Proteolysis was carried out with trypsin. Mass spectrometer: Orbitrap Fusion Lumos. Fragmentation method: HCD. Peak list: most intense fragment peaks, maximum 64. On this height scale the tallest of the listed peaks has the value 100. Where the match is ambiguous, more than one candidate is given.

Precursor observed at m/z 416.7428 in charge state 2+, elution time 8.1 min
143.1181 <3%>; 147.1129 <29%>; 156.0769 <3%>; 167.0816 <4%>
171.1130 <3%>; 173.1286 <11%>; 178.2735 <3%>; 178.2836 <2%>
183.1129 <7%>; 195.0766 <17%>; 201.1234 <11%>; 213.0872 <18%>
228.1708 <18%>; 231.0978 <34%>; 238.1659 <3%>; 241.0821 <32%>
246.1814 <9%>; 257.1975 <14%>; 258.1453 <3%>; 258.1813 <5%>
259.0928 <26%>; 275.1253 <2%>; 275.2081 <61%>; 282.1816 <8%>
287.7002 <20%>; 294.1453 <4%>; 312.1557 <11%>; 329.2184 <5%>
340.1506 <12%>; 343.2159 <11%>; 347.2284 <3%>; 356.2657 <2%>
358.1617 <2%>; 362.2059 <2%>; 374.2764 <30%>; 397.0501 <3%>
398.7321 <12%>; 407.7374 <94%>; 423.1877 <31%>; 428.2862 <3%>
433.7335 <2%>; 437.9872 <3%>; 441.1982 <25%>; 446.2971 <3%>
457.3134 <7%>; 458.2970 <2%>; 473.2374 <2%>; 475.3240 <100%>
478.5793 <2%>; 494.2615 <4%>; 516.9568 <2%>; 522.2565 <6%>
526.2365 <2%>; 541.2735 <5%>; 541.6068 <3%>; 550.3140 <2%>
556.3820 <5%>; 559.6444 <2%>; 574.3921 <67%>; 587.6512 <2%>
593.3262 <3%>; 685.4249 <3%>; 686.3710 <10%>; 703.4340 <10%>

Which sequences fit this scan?
EEVTVKK (99%)

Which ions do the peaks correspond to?
147.1129,y1
173.1286,int(VT-CO)
183.1129,int(VT-H2O)
201.1234,int(VT)
228.1708,int(VK)
231.0978,a2
238.1659,y4++
241.0821,b2-H2O
257.1975,y2-H2O
258.1813,y2-NH3
259.0928,b2
275.2081,y2
287.7002,y5++
329.2184,int(TVK)
340.1506,b3-H2O
343.2159,y6-H2O++
356.2657,y3-H2O
358.1617,b3
374.2764,y3
407.7374,p-H2O++
428.2862,int(VTVK)
441.1982,b4-H2O
457.3134,y4-H2O
458.2970,y4-NH3
475.3240,y4
556.3820,y5-H2O
574.3921,y5
685.4249,y6-H2O
686.3710,b6
703.4340,y6